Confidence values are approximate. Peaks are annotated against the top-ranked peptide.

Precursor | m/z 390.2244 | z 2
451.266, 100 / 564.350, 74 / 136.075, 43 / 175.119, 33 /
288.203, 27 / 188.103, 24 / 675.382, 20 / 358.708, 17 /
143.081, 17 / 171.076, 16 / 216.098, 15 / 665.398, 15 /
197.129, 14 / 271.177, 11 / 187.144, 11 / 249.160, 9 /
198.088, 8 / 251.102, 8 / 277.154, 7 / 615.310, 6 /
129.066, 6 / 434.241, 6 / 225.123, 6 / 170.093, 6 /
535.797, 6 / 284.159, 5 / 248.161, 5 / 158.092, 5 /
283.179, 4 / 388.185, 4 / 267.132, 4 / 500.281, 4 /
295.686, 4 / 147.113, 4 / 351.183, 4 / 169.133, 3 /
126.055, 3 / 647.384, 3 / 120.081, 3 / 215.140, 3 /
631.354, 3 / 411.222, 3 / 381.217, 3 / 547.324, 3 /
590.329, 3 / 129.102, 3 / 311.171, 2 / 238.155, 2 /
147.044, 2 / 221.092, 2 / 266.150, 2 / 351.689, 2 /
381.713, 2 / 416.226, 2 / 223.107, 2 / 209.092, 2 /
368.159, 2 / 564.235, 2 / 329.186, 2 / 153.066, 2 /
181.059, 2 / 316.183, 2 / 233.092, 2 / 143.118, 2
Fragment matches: 129.07 b2; 136.08 immonium Y; 158.09 y1-NH3; 175.12 y1; 188.10 a3; 198.09 b3-H2O; 216.10 b3; 249.16 int(IY-CO); 277.15 int(IY); 311.17 b4-H2O; 381.22 precursor-H2O++; 381.71 precursor-NH3++; 434.24 y3-NH3; 451.27 y3; 547.32 y4-NH3; 564.35 y4
Candidates, best first:
  GASLIYR, probability 0.35
  SAGLYLR, probability 0.25
Observed mass: 778.434 Da

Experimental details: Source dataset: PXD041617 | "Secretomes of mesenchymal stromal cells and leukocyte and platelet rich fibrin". Derived from Homo sapiens. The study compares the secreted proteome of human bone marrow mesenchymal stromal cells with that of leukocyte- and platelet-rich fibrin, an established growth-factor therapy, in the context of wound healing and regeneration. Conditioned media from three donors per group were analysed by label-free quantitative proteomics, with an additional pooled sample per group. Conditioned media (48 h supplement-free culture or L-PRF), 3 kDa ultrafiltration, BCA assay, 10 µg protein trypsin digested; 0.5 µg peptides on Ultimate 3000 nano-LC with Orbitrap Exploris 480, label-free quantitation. Experimental condition: material: L-PRF conditioned medium; extract: conditioned medium, 3 kDa ultrafiltration. The protease used was trypsin. Fragmentation by HCD.